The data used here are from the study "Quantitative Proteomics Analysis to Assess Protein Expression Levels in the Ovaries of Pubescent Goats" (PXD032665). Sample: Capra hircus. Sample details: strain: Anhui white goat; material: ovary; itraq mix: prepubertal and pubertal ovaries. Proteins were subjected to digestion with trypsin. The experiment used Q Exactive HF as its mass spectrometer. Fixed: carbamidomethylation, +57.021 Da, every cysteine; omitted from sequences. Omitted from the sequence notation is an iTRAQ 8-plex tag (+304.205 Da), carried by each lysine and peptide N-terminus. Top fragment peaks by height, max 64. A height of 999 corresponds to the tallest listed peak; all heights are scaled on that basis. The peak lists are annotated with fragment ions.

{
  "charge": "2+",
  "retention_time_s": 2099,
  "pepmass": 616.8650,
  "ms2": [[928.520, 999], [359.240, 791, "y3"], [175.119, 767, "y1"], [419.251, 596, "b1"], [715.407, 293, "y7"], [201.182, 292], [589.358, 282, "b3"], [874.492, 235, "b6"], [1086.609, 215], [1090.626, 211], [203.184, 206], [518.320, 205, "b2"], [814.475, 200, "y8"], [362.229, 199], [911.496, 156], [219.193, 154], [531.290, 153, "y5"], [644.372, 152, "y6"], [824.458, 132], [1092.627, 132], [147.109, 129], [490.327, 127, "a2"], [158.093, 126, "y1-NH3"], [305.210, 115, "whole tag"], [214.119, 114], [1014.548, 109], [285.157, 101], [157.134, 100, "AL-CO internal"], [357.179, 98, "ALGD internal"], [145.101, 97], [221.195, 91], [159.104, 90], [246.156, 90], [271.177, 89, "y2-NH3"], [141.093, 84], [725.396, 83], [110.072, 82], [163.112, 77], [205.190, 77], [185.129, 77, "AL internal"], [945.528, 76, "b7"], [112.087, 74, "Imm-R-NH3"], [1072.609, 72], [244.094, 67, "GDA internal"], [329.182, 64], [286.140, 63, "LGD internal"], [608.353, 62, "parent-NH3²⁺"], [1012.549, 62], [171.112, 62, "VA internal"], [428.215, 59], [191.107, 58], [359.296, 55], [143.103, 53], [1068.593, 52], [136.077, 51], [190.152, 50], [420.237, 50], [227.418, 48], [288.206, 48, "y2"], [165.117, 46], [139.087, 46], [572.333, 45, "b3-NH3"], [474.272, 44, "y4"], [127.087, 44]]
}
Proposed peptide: NVALGDAIR (prob. 99%)
Mods: only the fixed ones
Explained intensity: 51%
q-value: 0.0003